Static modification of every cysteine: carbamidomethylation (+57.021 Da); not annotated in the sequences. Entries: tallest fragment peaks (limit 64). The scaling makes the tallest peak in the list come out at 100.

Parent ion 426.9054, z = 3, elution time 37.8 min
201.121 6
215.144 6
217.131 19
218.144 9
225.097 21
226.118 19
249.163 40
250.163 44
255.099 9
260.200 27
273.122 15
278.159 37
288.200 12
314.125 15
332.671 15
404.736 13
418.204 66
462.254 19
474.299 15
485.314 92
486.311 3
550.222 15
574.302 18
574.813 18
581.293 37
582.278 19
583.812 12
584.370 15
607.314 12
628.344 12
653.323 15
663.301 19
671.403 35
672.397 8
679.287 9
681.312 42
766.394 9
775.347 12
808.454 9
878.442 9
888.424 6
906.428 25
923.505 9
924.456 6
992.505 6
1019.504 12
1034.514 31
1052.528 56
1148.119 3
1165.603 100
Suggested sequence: ILEDHSVPQIK
Confidence in the match: firm
Mods: none
Formula: C57H95N15O18
Calculated monoisotopic mass: 1277.6980 Da
Intensity explained: 44%
Bonds covered: 8 of 10
Precursor neutral mass: 1277.694 Da
Residues the ladder does not order: P8-Q9, I10-K11
Peak assignments: y10 at 1165.603 | y4 at 485.314 | y9 at 1052.528 | y6 at 671.403 | y9-H2O at 1034.514 | y2 at 260.200 | internal-HS at 225.097 | internal-PQ at 226.118 | y8^2+ at 462.254 | y10-H2O^2+ at 574.302 | y5 at 584.370 | y7^2+ at 404.736 | b9 at 1019.504 | y7 at 808.454 | y8 at 923.505

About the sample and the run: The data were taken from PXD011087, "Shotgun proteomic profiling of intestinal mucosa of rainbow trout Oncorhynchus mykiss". Biological source: Oncorhynchus mykiss. Experimental condition: material: posterior intestinal mucosa; treatment: Yersinia ruckeri biotype 2 (A7959-11) bath exposure; time: 3 days post exposure; extract: FASP tryptic digest. Digestion protease: trypsin. Acquired on TripleTOF 5600.